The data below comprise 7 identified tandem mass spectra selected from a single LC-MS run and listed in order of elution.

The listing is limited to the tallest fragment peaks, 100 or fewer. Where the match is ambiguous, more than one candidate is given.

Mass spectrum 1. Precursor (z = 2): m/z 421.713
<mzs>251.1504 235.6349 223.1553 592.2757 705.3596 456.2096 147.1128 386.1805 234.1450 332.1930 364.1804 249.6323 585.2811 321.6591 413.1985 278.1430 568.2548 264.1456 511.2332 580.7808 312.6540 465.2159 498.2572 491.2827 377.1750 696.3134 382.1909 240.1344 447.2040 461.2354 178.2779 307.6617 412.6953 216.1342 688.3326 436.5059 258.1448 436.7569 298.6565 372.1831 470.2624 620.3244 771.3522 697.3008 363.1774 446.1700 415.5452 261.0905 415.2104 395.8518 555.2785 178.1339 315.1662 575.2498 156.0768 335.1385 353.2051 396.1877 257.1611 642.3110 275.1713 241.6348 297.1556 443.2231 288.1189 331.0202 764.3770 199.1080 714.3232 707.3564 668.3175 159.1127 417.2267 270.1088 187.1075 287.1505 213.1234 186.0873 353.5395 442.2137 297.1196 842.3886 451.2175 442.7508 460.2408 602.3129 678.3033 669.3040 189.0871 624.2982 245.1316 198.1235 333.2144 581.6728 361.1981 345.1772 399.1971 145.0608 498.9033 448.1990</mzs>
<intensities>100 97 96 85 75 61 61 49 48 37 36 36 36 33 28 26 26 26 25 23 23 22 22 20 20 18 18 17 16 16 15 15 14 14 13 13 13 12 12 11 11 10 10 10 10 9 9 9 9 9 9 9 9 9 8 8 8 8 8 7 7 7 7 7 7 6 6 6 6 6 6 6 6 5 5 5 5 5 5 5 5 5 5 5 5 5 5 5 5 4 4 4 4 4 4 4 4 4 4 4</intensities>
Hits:
- HLMEGQK (high)
Annotated peaks: y1 at 147.11 | a2 at 223.16 | b2 at 251.15 | y2-H2O at 257.16 | y2-NH3 at 258.14 | y2 at 275.17 | y3-NH3 at 315.17 | y3 at 332.19 | b3-H2O at 364.18 | b3 at 382.19 | prec-NH3²⁺ at 413.20 | y4-H2O at 443.22 | MEGQ internal at 446.17 | y4 at 461.24 | b4 at 511.23 | b5 at 568.25 | y5-NH3 at 575.25 | y5 at 592.28 | a6 at 668.32 | b6-H2O at 678.30 | y6-NH3 at 688.33 | b6 at 696.31 | y6 at 705.36
Further peaks fit a co-eluting peptide: FRGHGSEASVSK (3+), giving y2 at 234.15 | y3 at 333.21 | b3 at 361.20 | y5 at 491.28 | b4 at 498.26 | b5 at 555.28 | y6 at 620.32 | b6 at 642.31 | y7 at 707.36 | y8 at 764.38 | b7 at 771.35 | b8 at 842.39

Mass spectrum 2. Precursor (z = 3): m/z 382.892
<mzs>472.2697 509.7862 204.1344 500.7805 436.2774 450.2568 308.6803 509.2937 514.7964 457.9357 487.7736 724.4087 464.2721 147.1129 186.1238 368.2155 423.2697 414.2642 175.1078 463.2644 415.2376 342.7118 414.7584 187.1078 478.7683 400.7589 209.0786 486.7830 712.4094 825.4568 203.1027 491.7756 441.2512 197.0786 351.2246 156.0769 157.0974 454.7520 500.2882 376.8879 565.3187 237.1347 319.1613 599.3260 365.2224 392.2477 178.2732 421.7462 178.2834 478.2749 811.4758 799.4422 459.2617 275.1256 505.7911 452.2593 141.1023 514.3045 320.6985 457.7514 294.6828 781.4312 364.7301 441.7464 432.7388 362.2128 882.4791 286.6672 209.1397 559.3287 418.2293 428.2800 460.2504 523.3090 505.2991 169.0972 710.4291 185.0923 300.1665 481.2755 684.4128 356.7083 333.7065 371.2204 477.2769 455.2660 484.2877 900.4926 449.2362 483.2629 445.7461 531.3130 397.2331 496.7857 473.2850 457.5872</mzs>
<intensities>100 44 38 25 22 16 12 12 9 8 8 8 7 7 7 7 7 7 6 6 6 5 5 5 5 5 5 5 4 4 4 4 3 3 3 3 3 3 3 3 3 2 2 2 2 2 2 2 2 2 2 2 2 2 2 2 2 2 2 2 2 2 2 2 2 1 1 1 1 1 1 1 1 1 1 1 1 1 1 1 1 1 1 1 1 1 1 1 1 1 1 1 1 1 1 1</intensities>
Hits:
- TTTRRIVDGK (high)
Annotated peaks: y1 at 147.11 | a2 at 175.11 | b2-H2O at 185.09 | y2-H2O at 186.12 | y2-NH3 at 187.11 | b2 at 203.10 | y2 at 204.13 | b5-NH3²⁺ at 300.17 | b5²⁺ at 308.68 | y3 at 319.16 | b6-NH3²⁺ at 356.71 | b6²⁺ at 365.22 | prec-H2O³⁺ at 376.89 | b7²⁺ at 414.76 | y4 at 418.23 | b4 at 460.25 | b8-H2O²⁺ at 463.26 | y8-NH3²⁺ at 464.27 | b8²⁺ at 472.27 | RIVD internal at 484.29 | b9-H2O²⁺ at 491.78 | b9²⁺ at 500.78 | y9-H2O²⁺ at 514.30 | y9-NH3²⁺ at 514.80 | y9²⁺ at 523.31 | y5 at 531.31 | b5-NH3 at 599.33 | b6-NH3 at 712.41 | b7-NH3 at 811.48

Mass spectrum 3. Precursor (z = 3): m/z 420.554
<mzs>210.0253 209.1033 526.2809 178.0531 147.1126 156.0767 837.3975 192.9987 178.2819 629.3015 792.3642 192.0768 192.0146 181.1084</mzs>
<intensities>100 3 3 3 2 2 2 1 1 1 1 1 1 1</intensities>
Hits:
- AHTRNQEYLK (fairly high)
Annotated peaks: y1 at 147.11 | a2 at 181.11 | b2 at 209.10 | y8²⁺ at 526.28 | b7 at 837.40

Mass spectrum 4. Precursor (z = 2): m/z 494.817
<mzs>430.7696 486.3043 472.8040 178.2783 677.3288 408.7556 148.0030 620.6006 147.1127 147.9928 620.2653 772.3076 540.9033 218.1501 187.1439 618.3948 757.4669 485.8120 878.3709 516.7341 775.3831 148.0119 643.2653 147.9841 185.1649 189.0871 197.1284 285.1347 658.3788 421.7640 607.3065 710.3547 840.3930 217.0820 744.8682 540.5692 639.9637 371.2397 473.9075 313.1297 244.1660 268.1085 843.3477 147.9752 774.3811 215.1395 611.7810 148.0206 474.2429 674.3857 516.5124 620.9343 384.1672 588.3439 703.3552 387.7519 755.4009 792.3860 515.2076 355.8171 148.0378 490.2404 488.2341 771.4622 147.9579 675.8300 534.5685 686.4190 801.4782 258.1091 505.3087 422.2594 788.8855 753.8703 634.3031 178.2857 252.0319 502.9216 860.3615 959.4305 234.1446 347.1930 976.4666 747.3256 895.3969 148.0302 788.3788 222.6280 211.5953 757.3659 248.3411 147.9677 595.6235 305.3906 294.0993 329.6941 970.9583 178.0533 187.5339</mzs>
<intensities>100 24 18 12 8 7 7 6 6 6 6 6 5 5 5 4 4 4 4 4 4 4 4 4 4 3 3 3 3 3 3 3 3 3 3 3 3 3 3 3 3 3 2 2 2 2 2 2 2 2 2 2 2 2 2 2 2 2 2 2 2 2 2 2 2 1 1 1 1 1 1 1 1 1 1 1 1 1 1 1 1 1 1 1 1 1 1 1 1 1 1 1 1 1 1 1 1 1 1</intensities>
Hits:
- TLRITTRK (fairly high)
Annotated peaks: y1 at 147.11 | a2 at 187.14 | b2-H2O at 197.13 | b2 at 215.14 | b3 at 371.24 | y6²⁺ at 387.75 | b7²⁺ at 421.76 | prec-H2O²⁺ at 485.81 | prec-NH3²⁺ at 486.30 | y4 at 505.31 | y5 at 618.39 | b6 at 686.42 | y6-NH3 at 757.47

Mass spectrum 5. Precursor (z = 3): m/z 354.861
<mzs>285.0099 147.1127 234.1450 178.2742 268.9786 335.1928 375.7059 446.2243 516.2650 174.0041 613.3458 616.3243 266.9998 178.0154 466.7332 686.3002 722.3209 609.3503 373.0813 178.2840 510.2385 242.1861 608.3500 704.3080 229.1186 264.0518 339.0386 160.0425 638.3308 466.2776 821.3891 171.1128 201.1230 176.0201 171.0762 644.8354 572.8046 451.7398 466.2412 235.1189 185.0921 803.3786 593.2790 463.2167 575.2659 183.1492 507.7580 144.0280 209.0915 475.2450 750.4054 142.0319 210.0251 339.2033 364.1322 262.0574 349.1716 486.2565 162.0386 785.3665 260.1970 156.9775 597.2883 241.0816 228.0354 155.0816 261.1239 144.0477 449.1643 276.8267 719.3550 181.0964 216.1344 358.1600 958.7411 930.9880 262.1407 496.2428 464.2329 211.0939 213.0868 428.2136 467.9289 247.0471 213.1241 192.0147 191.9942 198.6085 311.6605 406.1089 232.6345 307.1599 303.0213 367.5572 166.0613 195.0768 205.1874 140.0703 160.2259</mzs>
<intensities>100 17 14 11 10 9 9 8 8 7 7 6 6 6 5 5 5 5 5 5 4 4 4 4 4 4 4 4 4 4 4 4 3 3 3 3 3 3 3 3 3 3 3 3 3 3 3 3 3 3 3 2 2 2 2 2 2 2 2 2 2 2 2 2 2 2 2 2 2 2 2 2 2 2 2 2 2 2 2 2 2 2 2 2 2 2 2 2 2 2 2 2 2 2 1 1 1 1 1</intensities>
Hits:
- LKVEEETSK (high)
Annotated peaks: y1 at 147.11 | y2-H2O at 216.13 | y2 at 234.15 | b2 at 242.19 | y3 at 335.19 | VEE internal at 358.16 | y4-H2O at 446.22 | y4 at 464.23 | y8-H2O²⁺ at 466.24 | y8-NH3²⁺ at 466.73 | y8²⁺ at 475.25 | KVEE internal at 486.26 | y5-H2O at 575.27 | y5 at 593.28 | y6-H2O at 704.31 | y6 at 722.32 | y7-H2O at 803.38 | y7 at 821.39

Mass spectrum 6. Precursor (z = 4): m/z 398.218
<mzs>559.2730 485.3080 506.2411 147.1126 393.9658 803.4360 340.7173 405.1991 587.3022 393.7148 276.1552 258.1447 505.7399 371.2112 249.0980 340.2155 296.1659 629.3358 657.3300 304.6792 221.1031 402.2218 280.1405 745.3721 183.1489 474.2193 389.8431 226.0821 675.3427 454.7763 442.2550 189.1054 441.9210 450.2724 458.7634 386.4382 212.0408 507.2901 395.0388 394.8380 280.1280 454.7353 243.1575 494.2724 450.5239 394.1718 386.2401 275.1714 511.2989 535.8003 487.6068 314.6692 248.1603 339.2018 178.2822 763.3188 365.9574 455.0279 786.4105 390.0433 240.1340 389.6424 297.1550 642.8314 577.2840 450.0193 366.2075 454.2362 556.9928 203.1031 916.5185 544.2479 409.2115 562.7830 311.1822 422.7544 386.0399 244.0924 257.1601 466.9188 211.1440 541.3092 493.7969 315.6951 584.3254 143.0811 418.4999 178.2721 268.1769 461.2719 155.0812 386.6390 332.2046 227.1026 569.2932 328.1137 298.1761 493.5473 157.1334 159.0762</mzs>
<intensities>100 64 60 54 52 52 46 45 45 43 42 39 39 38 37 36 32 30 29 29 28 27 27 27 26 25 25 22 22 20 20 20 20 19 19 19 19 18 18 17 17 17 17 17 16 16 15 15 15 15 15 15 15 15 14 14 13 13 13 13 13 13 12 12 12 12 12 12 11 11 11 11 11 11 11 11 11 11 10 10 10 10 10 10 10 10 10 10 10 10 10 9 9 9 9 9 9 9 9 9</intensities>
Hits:
- EHRPGPIGNERSLK (high)
Annotated peaks: y1 at 147.11 | b3-H2O²⁺ at 203.10 | b2-H2O at 249.10 | b5-H2O²⁺ at 280.14 | RPG internal at 311.18 | y13⁴⁺ at 365.96 | y13⁴⁺ isotope at 366.21 | prec-H2O⁴⁺ at 393.71 | prec-H2O⁴⁺ isotope at 393.97 | y7²⁺ at 402.22 | b3-H2O at 405.20 | y12³⁺ at 441.92 | y12³⁺ isotope at 442.26 | y8²⁺ at 458.76 | y13³⁺ at 487.61 | y9²⁺ at 507.29 | y10²⁺ at 535.80 | b5-H2O at 559.27 | b5 at 577.28 | y11²⁺ at 584.33 | y7-NH3 at 786.41 | y7 at 803.44 | y8 at 916.52

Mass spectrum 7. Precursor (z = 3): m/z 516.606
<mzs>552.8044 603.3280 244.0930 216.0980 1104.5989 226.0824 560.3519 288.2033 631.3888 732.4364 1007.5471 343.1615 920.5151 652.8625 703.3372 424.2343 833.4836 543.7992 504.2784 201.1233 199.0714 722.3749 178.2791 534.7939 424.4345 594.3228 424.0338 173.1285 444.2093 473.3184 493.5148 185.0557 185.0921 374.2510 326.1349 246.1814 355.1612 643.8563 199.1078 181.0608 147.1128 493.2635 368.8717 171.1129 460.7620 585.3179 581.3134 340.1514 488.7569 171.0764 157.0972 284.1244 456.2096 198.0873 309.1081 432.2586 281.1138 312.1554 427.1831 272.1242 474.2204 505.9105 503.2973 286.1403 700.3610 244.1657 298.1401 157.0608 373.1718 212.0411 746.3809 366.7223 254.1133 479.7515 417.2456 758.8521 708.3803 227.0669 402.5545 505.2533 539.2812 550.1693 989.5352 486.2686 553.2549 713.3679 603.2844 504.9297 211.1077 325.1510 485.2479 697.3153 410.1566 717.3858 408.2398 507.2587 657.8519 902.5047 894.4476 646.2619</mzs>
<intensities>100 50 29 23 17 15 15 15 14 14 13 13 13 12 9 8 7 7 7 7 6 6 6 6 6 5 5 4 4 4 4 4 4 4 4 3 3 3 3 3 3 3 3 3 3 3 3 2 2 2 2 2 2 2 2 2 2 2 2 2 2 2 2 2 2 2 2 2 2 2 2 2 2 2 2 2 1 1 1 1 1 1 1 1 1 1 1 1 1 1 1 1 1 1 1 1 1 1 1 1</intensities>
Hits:
- NEVTPSSTTASVARK (high)
Annotated peaks: y1 at 147.11 | PS-CO internal at 157.10 | VA internal at 171.11 | VT-CO internal at 173.13 | PS internal at 185.09 | TP internal at 199.11 | VT internal at 201.12 | a2 at 216.10 | b2-H2O at 226.08 | b2-NH3 at 227.07 | b2 at 244.09 | PSS-H2O internal at 254.11 | PSS internal at 272.12 | TPS internal at 286.14 | b3-H2O at 325.15 | b3-NH3 at 326.13 | b3 at 343.16 | y7²⁺ at 366.72 | TPSS internal at 373.17 | y3 at 374.25 | y12³⁺ at 402.55 | y8-H2O²⁺ at 408.24 | y8²⁺ at 417.25 | b4-NH3 at 427.18 | b4 at 444.21 | y9²⁺ at 460.76 | y4 at 473.32 | PSSTT internal at 474.22 | y10²⁺ at 504.28 | y11-H2O²⁺ at 543.80 | y11²⁺ at 552.80 | y5 at 560.35 | y12-H2O²⁺ at 594.32 | y12²⁺ at 603.33 | y6 at 631.39 | y13-H2O²⁺ at 643.86 | y13²⁺ at 652.86 | b7-H2O at 697.32 | y14-H2O²⁺ at 708.38 | y14²⁺ at 717.39 | y7 at 732.44 | y8 at 833.48 | y9-H2O at 902.50 | y9 at 920.52 | y10-H2O at 989.54 | y10 at 1007.55 | y11 at 1104.60

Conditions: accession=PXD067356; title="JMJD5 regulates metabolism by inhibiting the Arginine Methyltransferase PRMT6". Organisms in this study: Homo sapiens and Mus musculus. The study asks how the dioxygenase JMJD5 acts on its targets and identifies arginine hydroxylation of ISY1, which then inhibits PRMT6. These runs analyse ISY1 in the presence of wild-type or catalytically dead JMJD5, in triplicate, presumably to detect the JMJD5-dependent hydroxylation. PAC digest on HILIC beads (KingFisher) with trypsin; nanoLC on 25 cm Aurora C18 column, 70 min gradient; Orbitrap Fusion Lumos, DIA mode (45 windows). Conditions of this sample: genotype: JMJD5 wild type. The digesting enzyme was trypsin. Measured on Orbitrap Fusion Lumos (HCD).